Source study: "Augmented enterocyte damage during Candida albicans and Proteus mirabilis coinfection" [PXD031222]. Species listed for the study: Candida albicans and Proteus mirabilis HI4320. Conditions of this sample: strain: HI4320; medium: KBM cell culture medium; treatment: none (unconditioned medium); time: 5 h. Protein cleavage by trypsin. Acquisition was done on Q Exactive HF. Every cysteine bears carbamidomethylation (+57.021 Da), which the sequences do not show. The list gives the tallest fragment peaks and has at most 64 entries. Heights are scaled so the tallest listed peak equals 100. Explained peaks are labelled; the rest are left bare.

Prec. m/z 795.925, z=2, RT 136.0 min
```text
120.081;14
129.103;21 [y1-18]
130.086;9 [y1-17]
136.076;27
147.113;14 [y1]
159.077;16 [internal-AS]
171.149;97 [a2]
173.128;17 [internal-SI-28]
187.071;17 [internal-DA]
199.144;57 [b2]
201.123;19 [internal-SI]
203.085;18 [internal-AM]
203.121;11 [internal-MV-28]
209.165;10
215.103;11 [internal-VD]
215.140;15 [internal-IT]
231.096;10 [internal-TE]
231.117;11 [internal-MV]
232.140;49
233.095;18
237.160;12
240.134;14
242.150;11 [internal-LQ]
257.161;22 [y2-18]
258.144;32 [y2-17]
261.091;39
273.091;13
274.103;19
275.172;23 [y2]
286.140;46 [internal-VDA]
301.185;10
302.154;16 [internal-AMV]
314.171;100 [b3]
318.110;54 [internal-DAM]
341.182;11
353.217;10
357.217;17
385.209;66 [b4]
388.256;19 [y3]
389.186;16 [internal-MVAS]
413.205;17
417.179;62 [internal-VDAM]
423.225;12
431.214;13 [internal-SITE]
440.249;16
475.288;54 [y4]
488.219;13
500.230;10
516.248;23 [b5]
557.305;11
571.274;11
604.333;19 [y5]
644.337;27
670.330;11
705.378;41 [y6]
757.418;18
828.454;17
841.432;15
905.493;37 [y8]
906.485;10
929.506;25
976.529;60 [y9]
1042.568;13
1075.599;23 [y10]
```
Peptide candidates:
1. VVDAMVASITESLQK: 0.99
Modified residues: none | Chemical formula: C68H119N17O24S | Matched intensity: 69% | Bond coverage: 12 of 14 | Source protein: DNA-binding protein HU-beta (hupB, B4EU56) | Organism: Proteus mirabilis | Precursor neutral mass: 1589.835 Da | Order taken from the database: S8-I9